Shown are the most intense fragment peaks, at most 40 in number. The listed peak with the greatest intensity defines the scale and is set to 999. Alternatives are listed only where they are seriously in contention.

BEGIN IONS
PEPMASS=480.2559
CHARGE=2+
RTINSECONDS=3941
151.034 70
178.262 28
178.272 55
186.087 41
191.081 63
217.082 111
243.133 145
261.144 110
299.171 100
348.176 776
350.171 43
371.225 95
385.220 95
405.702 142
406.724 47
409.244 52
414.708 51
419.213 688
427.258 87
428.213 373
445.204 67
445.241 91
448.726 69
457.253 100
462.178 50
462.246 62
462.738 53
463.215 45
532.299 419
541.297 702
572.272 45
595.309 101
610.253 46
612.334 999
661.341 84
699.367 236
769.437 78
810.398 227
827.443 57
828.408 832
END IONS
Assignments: {"261.144": "y(2) +EI", "348.176": "y(3) +S", "419.213": "y(4) +A", "532.299": "y(5) +I", "661.341": "y(6) +E", "186.087": "b(2) +NA", "299.171": "b(3) +L", "428.213": "b(4) +E", "541.297": "b(5) +I", "612.334": "b(6) +A", "699.367": "b(7) +S", "828.408": "b(8) +E", "243.133": "y(2)-H2O", "827.443": "y(8)-H2O", "595.309": "b(6)-NH3", "810.398": "b(8)-H2O", "217.082": "internal SE"}
Plausible peptides:
#1 NALEIASEI	99%
Monoisotopic mass: 958.4971 Da
Error: +0.1 ppm
Matched intensity: 80%
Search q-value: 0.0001
Precursor neutral mass: 958.497 Da

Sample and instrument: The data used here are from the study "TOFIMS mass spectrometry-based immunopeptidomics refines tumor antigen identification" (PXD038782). Origin (species): Homo sapiens. The sample: extract: HLA ligand immunoaffinity purification; method: Orbitrap Fusion Lumos DDA. Digestion enzyme: none used. The peptide ions were fragmented by CID.